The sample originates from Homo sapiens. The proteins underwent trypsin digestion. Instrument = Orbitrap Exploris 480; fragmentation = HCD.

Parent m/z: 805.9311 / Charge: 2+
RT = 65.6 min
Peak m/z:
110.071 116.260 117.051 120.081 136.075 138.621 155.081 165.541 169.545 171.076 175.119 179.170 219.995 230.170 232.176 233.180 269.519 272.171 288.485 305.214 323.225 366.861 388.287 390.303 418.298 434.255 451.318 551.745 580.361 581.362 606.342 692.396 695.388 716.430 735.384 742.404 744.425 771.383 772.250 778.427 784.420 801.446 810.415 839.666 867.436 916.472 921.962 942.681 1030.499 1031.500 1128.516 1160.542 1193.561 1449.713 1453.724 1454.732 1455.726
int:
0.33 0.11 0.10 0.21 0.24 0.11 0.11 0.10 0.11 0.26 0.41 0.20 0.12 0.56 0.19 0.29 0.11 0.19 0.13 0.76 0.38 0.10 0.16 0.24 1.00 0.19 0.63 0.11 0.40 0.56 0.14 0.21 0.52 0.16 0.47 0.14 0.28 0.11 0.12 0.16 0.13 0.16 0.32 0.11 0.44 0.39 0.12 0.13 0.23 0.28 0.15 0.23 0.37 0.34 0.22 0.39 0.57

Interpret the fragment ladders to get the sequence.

The precursor sits at m/z 805.9311 with charge 2+, so the neutral mass is 1609.848 Da.

The y-ion series, read from the C-terminus, with a start of 19.018 (water plus a proton):
y1 451.318: +432.300 = K(+304.21)
y2 580.361: +129.043 = E
y3 695.388: +115.027 = D
y4 810.415: +115.027 = D
y5 867.436: +57.021 = G
y6 1030.499: +163.063 = Y
y7 1193.561: +163.062 = Y
Taking the last y ion from MH+ leaves 417.29 = L/I with the terminal +304.21

b series from the N-terminal end, starting value H+ (1.007):
b1 418.298: +417.291 = L/I with the terminal +304.21
b2 581.362: +163.064 = Y
b3 744.425: +163.063 = Y
b4 801.446: +57.021 = G
b5 916.472: +115.026 = D
b6 1031.500: +115.028 = D
b7 1160.542: +129.042 = E
Delta (MH+ - H2O - last b): 432.30 = K(+304.21)

Sequence matched: [TMTpro]-LYYGDDEK[TMTpro] (theoretical mass 1609.848 Da). Note that the steps do not separate L from I.

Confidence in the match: near certain
Fragment matches:
- 136.075: immonium Y
- 305.214: whole tag
- 390.303: a1
- 418.298: b1
- 451.318: y1
- 580.361: y2
- 581.362: b2
- 695.388: y3
- 716.430: a3
- 744.425: b3
- 801.446: b4
- 810.415: y4
- 867.436: y5
- 916.472: b5
- 1030.499: y6
- 1031.500: b6
- 1160.542: b7
- 1193.561: y7